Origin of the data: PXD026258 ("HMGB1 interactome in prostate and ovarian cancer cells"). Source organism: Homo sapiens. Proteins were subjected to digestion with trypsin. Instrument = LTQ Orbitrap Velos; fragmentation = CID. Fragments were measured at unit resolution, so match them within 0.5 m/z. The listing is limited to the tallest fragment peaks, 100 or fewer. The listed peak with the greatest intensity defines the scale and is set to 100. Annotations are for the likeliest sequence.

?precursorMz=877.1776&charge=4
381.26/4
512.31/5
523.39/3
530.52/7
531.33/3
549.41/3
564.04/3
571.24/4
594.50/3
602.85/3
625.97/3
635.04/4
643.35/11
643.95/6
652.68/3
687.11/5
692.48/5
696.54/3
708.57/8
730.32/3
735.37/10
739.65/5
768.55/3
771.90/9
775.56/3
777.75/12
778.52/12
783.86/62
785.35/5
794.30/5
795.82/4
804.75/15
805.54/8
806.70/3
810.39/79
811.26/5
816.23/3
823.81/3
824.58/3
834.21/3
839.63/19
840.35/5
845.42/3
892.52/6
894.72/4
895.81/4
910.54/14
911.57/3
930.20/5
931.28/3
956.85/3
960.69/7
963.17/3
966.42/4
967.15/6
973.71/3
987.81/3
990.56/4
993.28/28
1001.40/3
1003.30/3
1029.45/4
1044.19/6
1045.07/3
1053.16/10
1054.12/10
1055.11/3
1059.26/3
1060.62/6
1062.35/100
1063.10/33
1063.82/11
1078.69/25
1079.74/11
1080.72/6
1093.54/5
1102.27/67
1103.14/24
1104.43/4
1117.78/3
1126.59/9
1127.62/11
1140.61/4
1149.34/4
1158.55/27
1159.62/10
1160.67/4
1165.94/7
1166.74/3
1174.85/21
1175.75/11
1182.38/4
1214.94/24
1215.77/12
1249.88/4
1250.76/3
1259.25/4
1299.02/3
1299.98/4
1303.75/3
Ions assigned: none made
Peptide candidates: none found
Measured neutral mass: 3504.681 Da